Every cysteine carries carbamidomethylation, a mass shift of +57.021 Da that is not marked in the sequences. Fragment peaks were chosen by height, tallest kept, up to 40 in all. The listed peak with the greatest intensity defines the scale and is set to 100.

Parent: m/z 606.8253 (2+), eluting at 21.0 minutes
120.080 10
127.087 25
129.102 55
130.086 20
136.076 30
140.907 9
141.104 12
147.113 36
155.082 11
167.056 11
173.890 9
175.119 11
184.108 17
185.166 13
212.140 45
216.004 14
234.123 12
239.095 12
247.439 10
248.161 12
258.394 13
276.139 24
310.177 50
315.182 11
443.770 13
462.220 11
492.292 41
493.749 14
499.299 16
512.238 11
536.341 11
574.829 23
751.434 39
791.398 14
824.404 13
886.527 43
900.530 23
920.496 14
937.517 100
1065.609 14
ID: M[Oxidation]KWTNLLYK
Confidence: 99%
PTMs: oxidation on M1; Molecular formula: C57H89N13O14S; Calculated mass: 1211.6373 Da; Error: -1.0 ppm; Bond coverage: 6 of 8; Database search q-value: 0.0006; Protein match: Surfeit locus protein 6 (SURF6, O75683); Position in protein: 268-276; Species: Homo sapiens; Observed mass: 1211.636 Da; Residues the ladder does not order: T4-N5
Fragment annotation: 129.102 y1-H2O | 130.086 y1-NH3 | 136.076 imm Y | 147.113 y1 | 212.140 b2-CH4SO | 276.139 b2 | 310.177 y2 | 462.220 b3 | 536.341 y4 | 574.829 parent-CH4SO²⁺ | 751.434 y6 | 920.496 y7-NH3 | 937.517 y7 | 1065.609 y8

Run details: This one is from Homo sapiens. Streptavidin bead pull-downs eluted in LDS buffer, short SDS-PAGE cut into 10 bands, in-gel trypsin digestion; nanoLC-MS/MS (NanoAcquity, Luna C18) on Orbitrap Fusion Lumos, data-dependent acquisition. Experimental condition: strain: HepG2; material: cell lysate; extract: biotinylated RNA probe streptavidin pull-down; fraction: gel band 05. The protease here was trypsin. The spectra were recorded on Orbitrap Fusion Lumos.